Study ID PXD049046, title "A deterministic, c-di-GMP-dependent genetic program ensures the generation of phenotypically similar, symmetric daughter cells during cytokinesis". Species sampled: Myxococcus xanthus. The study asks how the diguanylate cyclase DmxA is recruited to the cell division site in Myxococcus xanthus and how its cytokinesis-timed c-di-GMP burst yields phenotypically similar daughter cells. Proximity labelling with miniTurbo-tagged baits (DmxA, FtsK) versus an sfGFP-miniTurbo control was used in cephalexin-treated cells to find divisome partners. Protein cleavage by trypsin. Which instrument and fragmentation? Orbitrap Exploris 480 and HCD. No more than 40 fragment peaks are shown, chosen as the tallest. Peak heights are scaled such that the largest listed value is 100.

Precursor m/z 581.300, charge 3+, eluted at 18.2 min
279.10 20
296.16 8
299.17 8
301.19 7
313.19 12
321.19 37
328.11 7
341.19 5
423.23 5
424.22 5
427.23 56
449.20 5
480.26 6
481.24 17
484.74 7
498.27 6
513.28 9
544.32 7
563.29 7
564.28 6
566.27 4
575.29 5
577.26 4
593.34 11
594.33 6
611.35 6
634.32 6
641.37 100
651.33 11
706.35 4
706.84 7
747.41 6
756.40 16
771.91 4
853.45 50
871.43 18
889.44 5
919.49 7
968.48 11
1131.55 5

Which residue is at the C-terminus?
Lysine (K).

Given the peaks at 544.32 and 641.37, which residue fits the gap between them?
The spacing of 97.05 matches proline (P), whose residue mass is 97.05.

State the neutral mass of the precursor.
The value is 1740.878 Da, the product of (m/z − 1.00728) and 3.

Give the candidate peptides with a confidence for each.
- QALQGLYDPDPSRPGK 99%

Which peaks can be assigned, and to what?
279.10: internal YD
296.16: b3-NH3
299.17: internal LQG
301.19: y3
313.19: b3
321.19: y6++
328.11: internal DPD
341.19: internal PSR
423.23: b4-H2O
424.22: b4-NH3
427.23: y8++
449.20: internal GLYD
480.26: b5-H2O
481.24: b5-NH3
484.74: y9++
498.27: b5
544.32: y5
566.27: y10++
575.29: precursor-H2O+++
593.34: b6-H2O
594.33: b6-NH3
611.35: b6
641.37: y6
651.33: y12++
706.35: y13-H2O++
706.84: y13-NH3++
756.40: y7
771.91: y14++
853.45: y8
871.43: b8-H2O
889.44: b8
968.48: y9
1131.55: y10